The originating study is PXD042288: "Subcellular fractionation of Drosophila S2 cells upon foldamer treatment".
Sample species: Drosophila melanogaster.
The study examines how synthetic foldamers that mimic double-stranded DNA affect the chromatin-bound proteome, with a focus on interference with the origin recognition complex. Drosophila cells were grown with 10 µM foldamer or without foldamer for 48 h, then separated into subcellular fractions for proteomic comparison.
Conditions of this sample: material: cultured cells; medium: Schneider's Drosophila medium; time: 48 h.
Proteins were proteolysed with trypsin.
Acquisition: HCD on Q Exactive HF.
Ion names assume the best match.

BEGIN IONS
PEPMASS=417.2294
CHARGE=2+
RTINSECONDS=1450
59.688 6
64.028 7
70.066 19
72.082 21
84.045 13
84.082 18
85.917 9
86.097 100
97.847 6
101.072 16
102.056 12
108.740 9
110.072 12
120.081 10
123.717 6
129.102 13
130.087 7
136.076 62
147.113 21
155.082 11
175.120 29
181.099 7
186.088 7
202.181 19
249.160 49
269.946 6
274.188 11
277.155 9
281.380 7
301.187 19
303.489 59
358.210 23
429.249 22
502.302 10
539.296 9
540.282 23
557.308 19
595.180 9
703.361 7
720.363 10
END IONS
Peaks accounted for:
147.113,y1
301.187,y3
358.210,y4
429.249,y5
557.308,y6
720.363,y7
277.155,b2
129.102,y1-H2O
130.087,y1-NH3
540.282,y6-NH3
249.160,a2
155.082,internal GP
70.066,immonium P
84.045,immonium Q-NH3
84.082,immonium K-NH3
86.097,immonium L/I
101.072,immonium Q
136.076,immonium Y
Best hit: LYQAGPGK
Assignment confidence: 99%
Mods: none; Elemental formula: C38H60N10O11; Calculated monoisotopic mass: 832.4443 Da; Mass error: -0.1 ppm; Bonds covered: 6 of 7; Species: Drosophila melanogaster; Precursor neutral mass: 832.444 Da; Stretches of unproven order: P6-G7